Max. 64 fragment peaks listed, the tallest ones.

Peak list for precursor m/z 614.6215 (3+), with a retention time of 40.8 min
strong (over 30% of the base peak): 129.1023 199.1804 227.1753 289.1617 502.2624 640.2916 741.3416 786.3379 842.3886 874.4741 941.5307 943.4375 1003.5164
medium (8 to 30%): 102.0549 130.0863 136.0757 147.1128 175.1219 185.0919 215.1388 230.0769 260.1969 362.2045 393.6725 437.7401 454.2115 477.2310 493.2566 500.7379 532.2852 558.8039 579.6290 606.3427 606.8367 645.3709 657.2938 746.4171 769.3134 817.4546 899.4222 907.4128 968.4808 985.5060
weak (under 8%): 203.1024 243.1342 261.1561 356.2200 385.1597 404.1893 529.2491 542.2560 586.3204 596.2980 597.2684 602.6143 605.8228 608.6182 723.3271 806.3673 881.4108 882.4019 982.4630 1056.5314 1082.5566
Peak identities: 102.0549 Imm-E; 129.1023 y1-H2O; 130.0863 y1-NH3; 136.0757 Imm-Y; 147.1128 y1; 230.0769 b2; 261.1561 y3; 362.2045 y4; 385.1597 b7-NH3++; 393.6725 b7++; 477.2310 y5; 500.7379 b9++; 542.2560 b10-H2O++; 608.6182 p-H2O+++; 640.2916 y6; 657.2938 b6; 723.3271 y7-H2O; 741.3416 y7; 769.3134 b7-NH3; 786.3379 b7; 842.3886 y8; 881.4108 b8-H2O; 882.4019 b8-NH3; 899.4222 b8; 943.4375 y9; 982.4630 b9-H2O
First choice: DNNKGQELTTTYDTGGK
Confidence in the match: 0.99
Modifications: none | Molecular formula: C75H120N22O32 | Calculated mass: 1840.8439 Da | Matched intensity: 38% | Cleavages seen: 11 of 16 | Precursor neutral mass: 1840.843 Da | Order not shown by the fragments: D1-N2, N3-Q6
Likely also present: LIEGATLKDNR/2 at m/z 615.35, with 227.1753 b2; 289.1617 y2; 356.2200 b3; 404.1893 y3; 532.2852 y4; 645.3709 y5; 746.4171 y6; 817.4546 y7; 874.4741 y8; 941.5307 b9; 1003.5164 y9

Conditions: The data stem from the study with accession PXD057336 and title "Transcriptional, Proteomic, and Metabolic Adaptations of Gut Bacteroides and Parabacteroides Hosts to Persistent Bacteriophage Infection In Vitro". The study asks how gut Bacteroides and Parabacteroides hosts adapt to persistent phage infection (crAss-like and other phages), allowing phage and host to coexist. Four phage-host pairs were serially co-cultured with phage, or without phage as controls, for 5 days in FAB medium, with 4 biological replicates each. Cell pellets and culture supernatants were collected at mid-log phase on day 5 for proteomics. The sample was digested using trypsin. How were the spectra acquired? On Orbitrap Exploris 480, using HCD.